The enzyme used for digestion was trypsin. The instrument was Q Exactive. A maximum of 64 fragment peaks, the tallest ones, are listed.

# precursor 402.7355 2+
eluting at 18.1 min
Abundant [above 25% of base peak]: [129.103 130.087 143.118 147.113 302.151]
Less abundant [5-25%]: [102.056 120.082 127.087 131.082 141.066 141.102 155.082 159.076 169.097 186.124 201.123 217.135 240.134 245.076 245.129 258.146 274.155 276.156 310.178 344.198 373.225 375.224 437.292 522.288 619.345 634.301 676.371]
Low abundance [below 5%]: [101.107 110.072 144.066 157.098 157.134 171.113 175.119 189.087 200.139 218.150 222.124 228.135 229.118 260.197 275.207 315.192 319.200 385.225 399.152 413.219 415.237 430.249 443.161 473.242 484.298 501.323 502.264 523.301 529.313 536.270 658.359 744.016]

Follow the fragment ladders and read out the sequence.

The neutral mass is 803.456 Da for the 2+ precursor at m/z 402.7355.

Stepping through the y ions from the C-terminus, beginning from water plus a proton (19.018):
y1 147.113: +128.095 = K
y2 276.156: +129.043 = E
y3 375.224: +99.068 = V
y4 522.288: +147.064 = F
y5 619.345: +97.057 = P
y6 676.371: +57.026 = G
Spacing between the final y ion and MH+: 128.09 = K

b series (read from the N-terminus; start 1.007, a proton):
b2 186.124: +185.117 = possibly G + K (order not shown)
b4 430.249: +244.125 = possibly F + P, or L/I + M (order not shown)
b5 529.313: +99.064 = V
b6 658.359: +129.046 = E
Taking water and the last b ion from MH+ leaves 128.09 = K

Spectrum assigned to KGPFVEK (calc. 803.454 Da).

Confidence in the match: 99%
Fragment matches: 101.11 (a1), 102.06 (imm. E), 120.08 (imm. F), 129.10 (y1-H2O), 130.09 (y1-NH3), 147.11 (y1), 169.10 (b2-NH3), 186.12 (b2), 258.15 (y2-H2O), 276.16 (y2), 302.15 (GPF internal), 310.18 (y5^2), 344.20 (PFV internal), 375.22 (y3), 413.22 (b4-NH3), 430.25 (b4), 473.24 (PFVE internal), 501.32 (a5), 522.29 (y4), 529.31 (b5), 619.35 (y5), 658.36 (b6), 676.37 (y6)